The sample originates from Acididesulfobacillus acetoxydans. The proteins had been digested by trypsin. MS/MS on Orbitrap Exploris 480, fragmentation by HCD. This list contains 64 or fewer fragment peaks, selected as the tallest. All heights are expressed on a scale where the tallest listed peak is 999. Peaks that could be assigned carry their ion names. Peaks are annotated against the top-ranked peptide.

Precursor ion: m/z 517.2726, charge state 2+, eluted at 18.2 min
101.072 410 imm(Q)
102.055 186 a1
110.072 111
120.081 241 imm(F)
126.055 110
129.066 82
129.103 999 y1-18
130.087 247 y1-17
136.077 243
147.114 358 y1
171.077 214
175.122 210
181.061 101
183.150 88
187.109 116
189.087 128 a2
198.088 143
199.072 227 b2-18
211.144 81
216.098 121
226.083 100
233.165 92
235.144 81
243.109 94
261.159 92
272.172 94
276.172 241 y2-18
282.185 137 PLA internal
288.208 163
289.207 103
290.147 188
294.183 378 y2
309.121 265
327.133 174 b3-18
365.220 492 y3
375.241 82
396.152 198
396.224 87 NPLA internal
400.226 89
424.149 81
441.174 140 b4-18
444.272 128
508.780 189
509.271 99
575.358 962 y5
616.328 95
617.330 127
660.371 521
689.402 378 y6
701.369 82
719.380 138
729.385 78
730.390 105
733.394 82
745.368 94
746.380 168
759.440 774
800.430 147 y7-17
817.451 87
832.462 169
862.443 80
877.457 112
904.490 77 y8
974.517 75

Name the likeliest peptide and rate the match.
1. ESQNPLAFK	0.99

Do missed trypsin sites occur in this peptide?
None were missed.